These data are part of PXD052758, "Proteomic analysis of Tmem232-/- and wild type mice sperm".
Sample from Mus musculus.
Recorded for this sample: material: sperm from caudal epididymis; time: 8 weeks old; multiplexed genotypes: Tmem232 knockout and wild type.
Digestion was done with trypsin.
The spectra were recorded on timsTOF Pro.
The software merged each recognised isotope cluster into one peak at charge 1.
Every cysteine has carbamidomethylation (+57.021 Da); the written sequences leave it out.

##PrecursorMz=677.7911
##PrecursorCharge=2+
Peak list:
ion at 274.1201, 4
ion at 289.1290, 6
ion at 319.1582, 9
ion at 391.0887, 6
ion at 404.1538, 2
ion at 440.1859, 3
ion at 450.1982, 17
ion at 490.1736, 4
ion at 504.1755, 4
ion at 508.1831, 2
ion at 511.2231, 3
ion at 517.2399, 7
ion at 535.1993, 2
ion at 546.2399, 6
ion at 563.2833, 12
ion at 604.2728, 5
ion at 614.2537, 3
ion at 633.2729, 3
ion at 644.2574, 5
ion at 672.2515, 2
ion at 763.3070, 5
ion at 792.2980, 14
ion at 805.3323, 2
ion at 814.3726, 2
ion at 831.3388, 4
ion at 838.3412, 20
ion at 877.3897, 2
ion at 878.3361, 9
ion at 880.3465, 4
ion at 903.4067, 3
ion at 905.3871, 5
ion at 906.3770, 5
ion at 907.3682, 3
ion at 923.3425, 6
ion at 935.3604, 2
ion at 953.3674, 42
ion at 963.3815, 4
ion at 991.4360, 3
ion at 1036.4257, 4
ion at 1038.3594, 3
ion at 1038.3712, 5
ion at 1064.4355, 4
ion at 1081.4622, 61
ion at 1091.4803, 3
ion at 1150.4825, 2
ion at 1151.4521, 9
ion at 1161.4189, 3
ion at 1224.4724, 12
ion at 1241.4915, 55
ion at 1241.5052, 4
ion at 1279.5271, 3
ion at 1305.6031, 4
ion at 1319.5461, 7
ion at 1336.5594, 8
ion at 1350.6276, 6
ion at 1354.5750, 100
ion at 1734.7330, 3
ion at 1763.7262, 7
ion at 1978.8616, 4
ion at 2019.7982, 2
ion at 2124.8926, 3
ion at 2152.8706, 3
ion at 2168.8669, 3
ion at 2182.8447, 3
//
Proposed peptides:
1. LCKDCDIMDGK, very high, 99%
Modified residues: only the fixed ones
Molecular formula: C53H91N15O20S3
Monoisotopic mass: 1353.5727 Da
Explained intensity: 69%
Cleavages seen: 8 of 10
Protein's organism: Mus musculus
Neutral mass: 1353.568 Da
Ions assigned:
274.12 → b2
319.16 → y3
391.09 → int(DCD)
450.20 → y4
504.18 → int(DCDI)
517.24 → b4
563.28 → y5
792.30 → b6
838.34 → y7
877.39 → a7
905.39 → b7
935.36 → y8-H2O
953.37 → y8
1036.43 → b8
1064.44 → y9-NH3
1081.46 → y9
1151.45 → b9
1224.47 → y10-NH3
1241.49 → y10
1354.58 → p